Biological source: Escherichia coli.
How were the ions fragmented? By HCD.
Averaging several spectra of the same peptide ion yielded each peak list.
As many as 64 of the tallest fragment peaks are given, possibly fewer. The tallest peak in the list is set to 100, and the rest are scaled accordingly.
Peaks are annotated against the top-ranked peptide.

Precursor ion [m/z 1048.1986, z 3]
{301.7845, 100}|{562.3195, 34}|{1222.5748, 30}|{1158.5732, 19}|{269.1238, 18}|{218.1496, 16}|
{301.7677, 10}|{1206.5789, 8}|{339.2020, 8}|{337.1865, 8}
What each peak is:
218.1496  y2
269.1238  b3
339.2020  PLQ internal
562.3195  y6
1158.5732  y12-64
1222.5748  y12
Interpretation: NGPLQAMLVAHDGPVLGLHPM[Oxidation]FGPDSGSLAK
Conf.: tentative
Alternative assignments: NGPLQAM[Oxidation]LVAHDGPVLGLHPMFGPDSGSLAK (doubtful)
Same sequence; the site is what is uncertain.